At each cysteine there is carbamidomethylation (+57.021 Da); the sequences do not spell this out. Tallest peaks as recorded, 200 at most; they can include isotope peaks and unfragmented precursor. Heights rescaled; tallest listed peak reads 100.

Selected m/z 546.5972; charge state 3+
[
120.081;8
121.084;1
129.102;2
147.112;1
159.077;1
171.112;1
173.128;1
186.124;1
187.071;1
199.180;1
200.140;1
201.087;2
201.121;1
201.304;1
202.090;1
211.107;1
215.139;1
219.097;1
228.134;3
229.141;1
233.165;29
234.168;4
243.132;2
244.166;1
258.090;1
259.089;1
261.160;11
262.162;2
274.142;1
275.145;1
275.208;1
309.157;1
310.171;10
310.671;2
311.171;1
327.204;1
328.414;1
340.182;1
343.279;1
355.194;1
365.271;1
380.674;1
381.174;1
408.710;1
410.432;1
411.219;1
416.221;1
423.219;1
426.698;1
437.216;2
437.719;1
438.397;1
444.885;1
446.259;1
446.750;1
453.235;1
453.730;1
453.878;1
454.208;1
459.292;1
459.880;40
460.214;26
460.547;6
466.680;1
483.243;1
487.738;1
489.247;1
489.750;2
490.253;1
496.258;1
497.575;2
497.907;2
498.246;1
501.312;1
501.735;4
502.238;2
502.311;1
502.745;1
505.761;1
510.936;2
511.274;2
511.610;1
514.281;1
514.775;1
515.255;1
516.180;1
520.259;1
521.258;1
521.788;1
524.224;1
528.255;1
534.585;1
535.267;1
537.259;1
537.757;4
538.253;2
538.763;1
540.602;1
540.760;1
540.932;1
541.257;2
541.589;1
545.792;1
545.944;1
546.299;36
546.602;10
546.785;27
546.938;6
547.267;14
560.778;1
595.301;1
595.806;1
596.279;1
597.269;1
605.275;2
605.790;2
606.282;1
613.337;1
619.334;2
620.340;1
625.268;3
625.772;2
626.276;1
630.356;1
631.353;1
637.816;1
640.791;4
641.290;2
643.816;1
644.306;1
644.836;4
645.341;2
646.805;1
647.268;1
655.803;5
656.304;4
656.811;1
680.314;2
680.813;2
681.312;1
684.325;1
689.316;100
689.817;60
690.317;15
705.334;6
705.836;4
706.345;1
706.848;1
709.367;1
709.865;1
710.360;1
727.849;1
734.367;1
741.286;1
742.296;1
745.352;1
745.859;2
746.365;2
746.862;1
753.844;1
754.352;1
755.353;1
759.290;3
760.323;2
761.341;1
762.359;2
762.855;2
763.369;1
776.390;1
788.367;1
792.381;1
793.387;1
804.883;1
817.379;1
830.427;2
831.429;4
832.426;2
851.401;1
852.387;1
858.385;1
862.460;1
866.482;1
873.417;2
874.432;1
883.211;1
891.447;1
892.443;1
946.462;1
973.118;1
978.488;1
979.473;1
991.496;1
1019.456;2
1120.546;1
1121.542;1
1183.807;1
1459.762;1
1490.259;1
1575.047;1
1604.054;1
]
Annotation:
imm. F	120.081
imm. F 13C	121.084
y1-H2O+	129.102
y1+	147.112
y2-H2O+	186.124
a2+	233.165
a2+ 13C	234.168
int(PC)	258.090
b2+	261.160
b2+ 13C	262.162
y5++	310.171
y5++ 13C	310.671
y5++ 13C2	311.171
y7-NH3++	423.219
y11+++	459.880
y11+++ 13C	460.214
y11+++ 13C2	460.547
y8-NH3++	487.738
y8++	496.258
y12+++	497.575
y12+++ 13C	497.907
y12+++ 13C2	498.246
y9++	560.778
y5+	619.334
y5+ 13C	620.340
b10++	637.816
y10++	640.791
y10++ 13C	641.290
y11-H2O++	680.314
y11-H2O++ 13C	680.813
y11-H2O++ 13C2	681.312
y11++	689.316
y11++ 13C	689.817
y11++ 13C2	690.317
y6+	734.367
y12++	745.859
y12++ 13C	746.365
y12++ 13C2	746.862
y7+	862.460
y8+	991.496
b8+	1019.456
y9+	1120.546
y9+ 13C	1121.542
Assignment: FLPCEEKDVRCGK
Confidence in the match: 90%
Modifications: only the fixed ones
Elemental formula: C69H112N20O22S2
Share of listed intensity explained: 58%
Residues the ladder does not order: V9-R10, C11-G12

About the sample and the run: Conditions of this sample: run type: standard. Ion dissociation was performed by HCD. Source: synthetic peptides.